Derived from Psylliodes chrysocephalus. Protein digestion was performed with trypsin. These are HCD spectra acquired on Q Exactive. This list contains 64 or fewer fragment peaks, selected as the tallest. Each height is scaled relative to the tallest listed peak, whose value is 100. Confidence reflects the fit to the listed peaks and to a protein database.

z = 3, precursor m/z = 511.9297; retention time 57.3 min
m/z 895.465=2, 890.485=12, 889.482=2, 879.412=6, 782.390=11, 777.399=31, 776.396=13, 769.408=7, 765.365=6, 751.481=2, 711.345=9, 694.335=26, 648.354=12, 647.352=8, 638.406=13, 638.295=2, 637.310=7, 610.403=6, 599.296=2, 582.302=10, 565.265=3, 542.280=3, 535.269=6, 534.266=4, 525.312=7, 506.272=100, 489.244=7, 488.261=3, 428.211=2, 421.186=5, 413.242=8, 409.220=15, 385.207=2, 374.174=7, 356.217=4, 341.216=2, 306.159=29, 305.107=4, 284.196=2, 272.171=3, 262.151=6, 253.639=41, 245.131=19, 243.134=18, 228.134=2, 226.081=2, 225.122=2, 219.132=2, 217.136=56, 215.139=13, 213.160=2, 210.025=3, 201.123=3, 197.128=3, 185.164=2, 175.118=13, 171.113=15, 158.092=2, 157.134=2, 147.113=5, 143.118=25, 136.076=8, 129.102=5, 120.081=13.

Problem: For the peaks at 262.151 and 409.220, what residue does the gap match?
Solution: The step is 147.069; phenylalanine (F) has residue mass 147.068 and matches it.

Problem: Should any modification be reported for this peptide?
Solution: No, there is none to report.

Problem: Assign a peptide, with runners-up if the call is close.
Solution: AVIELENAGMPFSR
Confidence: 99%

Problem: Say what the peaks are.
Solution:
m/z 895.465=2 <unknown>, 890.485=12 <unknown>, 889.482=2 <unknown>, 879.412=6 <y8>, 782.390=11 <unknown>, 777.399=31 <unknown>, 776.396=13 <unknown>, 769.408=7 <b7>, 765.365=6 <y7>, 751.481=2 <unknown>, 711.345=9 <unknown>, 694.335=26 <y6>, 648.354=12 <unknown>, 647.352=8 <unknown>, 638.406=13 <unknown>, 638.295=2 <unknown>, 637.310=7 <y5>, 610.403=6 <unknown>, 599.296=2 <unknown>, 582.302=10 <unknown>, 565.265=3 <unknown>, 542.280=3 <unknown>, 535.269=6 <unknown>, 534.266=4 <unknown>, 525.312=7 <unknown>, 506.272=100 <y4>, 489.244=7 <y4-NH3>, 488.261=3 <y4-H2O>, 428.211=2 <internal-LENA>, 421.186=5 <unknown>, 413.242=8 <b4>, 409.220=15 <y3>, 385.207=2 <unknown>, 374.174=7 <unknown>, 356.217=4 <internal-IEL>, 341.216=2 <unknown>, 306.159=29 <unknown>, 305.107=4 <unknown>, 284.196=2 <b3>, 272.171=3 <unknown>, 262.151=6 <y2>, 253.639=41 <y4 2+>, 245.131=19 <unknown>, 243.134=18 <internal-IE>, 228.134=2 <unknown>, 226.081=2 <unknown>, 225.122=2 <internal-IE-H2O>, 219.132=2 <unknown>, 217.136=56 <unknown>, 215.139=13 <internal-IE-CO>, 213.160=2 <internal-VI>, 210.025=3 <unknown>, 201.123=3 <unknown>, 197.128=3 <unknown>, 185.164=2 <internal-VI-CO>, 175.118=13 <y1>, 171.113=15 <b2>, 158.092=2 <y1-NH3>, 157.134=2 <unknown>, 147.113=5 <unknown>, 143.118=25 <a2>, 136.076=8 <unknown>, 129.102=5 <unknown>, 120.081=13 <imm(F)>.
Another precursor seems to contribute: MLELLDMR (2+, m/z 510.77): b2 245.131, y2 306.159, b3 374.174, y3 421.186, y4 534.266, y5 647.352, y6 776.396, y7 889.482